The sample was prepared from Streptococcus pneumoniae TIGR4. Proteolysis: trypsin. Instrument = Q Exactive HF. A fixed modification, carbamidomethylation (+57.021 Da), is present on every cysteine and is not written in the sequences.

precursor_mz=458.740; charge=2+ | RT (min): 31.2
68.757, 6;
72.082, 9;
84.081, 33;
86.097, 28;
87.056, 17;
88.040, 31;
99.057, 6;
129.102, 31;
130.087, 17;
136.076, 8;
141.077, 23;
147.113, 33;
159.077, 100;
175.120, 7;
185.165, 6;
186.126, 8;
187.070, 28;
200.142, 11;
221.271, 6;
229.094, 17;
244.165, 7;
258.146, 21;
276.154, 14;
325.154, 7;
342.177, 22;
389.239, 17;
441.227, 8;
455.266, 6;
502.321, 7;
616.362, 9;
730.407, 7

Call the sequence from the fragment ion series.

The precursor at m/z 458.740 with charge 2+ has a neutral mass of 915.465 Da.

The y ladder begins at 19.018 (water plus a proton) and is read from the C-terminus:
y1 147.113: +128.095 = K
y2 276.154: +129.041 = E
y3 389.239: +113.085 = L/I
y4 502.321: +113.082 = L/I
y5 616.362: +114.041 = N
y6 730.407: +114.045 = N
Step from the last y ion to MH+: 186.07 = a gap consistent with W, or A + D, or E + G

Reading, N- to C-terminus: <186.07>NNLLEK (unresolved stretches are given as masses). L stands for leucine or isoleucine, which have the same mass.

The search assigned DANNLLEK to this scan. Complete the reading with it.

Gap 186.07 -> DA (186.064)
Its calculated mass is 915.466 Da, and the precursor gives 915.465.

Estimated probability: 0.99
Assignments: 84.08: K-NH3 immonium | 86.10: L/I immonium | 87.06: N immonium | 88.04: a1 | 129.10: y1-H2O | 130.09: y1-NH3 | 147.11: y1 | 159.08: a2 | 187.07: b2 | 229.09: int NN | 258.15: y2-H2O | 276.15: y2 | 342.18: int NNL | 389.24: y3 | 502.32: y4 | 616.36: y5 | 730.41: y6